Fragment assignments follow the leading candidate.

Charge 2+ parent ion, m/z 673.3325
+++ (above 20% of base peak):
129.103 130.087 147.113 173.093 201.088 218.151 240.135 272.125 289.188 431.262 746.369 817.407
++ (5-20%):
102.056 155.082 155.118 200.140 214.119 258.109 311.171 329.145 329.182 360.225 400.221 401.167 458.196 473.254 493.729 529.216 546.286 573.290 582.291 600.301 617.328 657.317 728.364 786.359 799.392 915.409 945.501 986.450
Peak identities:
y1: 147.113
y2: 218.151
y3: 289.188
y4: 360.225
y5: 431.262
y6: 546.286
y7: 617.328
y8: 746.369
y9: 817.407
y10: 945.501
y10^2: 473.254
y12^2: 573.290
b2: 201.088
b3: 272.125
b4: 401.167
b6: 600.301
b9: 915.409
b10: 986.450
b10^2: 493.729
y1-H2O: 129.103
y1-NH3: 130.087
y2-H2O: 200.140
y8-H2O: 728.364
y9-H2O: 799.392
b6-H2O: 582.291
a2: 173.093
AAA internal: 214.119
ADA internal: 258.109
AEK-H2O internal: 311.171
ADAA internal: 329.145
AEK internal: 329.182
AEKA internal: 400.221
Imm-E: 102.056
Proposed sequence: AEAEKAEADAAAAK [near certain, 99%]
Formula: C55H92N16O23; Calculated mass: 1344.6521 Da; Precursor mass error: -1.2 ppm; Cleavages seen: 12 of 13; Source protein: Translation initiation factor 4B (NCU00457, Q7RXY7); Position in protein: 398-411; Species: Neurospora crassa; Measured neutral mass: 1344.650 Da; Stretches of unproven order: A1-E2

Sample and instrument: Source organism: Neurospora crassa. Recorded for this sample: strain: FGSC 2489; genotype: wild type; medium: Vogel's salts, pre-grown on 2% sucrose; treatment: D-xylose; dose: 2 mM; time: 2 minute. Cleavage enzyme: trypsin. The experiment used Q Exactive as its mass spectrometer.